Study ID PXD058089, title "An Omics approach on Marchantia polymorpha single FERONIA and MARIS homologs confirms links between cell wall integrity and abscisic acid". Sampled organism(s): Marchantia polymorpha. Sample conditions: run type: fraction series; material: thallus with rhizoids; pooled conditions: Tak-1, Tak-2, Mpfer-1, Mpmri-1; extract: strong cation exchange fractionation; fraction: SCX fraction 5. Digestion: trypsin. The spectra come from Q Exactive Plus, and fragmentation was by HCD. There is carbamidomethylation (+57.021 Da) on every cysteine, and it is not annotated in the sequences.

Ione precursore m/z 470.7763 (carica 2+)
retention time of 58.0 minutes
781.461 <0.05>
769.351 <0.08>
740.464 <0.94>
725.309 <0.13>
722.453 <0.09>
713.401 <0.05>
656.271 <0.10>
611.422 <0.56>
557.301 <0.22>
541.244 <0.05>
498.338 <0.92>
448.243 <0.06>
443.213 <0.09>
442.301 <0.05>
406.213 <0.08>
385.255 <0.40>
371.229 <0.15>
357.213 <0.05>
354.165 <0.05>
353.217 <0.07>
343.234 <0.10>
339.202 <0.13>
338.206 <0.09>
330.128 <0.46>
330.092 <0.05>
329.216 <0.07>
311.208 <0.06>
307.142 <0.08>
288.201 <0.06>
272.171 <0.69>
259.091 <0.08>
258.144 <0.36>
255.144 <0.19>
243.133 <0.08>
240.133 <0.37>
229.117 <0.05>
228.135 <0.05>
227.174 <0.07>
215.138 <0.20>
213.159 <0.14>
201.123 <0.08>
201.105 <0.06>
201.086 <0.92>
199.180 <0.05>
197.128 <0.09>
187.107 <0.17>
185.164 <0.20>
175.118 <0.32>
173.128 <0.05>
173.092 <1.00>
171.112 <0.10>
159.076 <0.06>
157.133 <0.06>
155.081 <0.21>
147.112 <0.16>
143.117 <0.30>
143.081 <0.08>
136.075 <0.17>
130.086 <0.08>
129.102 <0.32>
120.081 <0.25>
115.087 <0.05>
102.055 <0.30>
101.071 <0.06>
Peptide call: AEEILIPR [99%]
Calculated monoisotopic mass: 939.5389 Da
Matched intensity: 58%
Bond coverage: 6 of 7
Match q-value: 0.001
Residues the ladder does not order: A1-E2
Explained peaks: 173.092 = a2, 740.464 = y6, 498.338 = y4, 201.086 = b2, 272.171 = y2, 611.422 = y5, 330.128 = b3, 385.255 = y3, 175.118 = y1, 102.055 = imm. E, 215.138 = EI-CO internal, 255.144 = y2-NH3, 722.453 = y6-H2O, 443.213 = b4, 243.133 = EI internal, 259.091 = EE internal, 227.174 = IL internal, 199.180 = IL-CO internal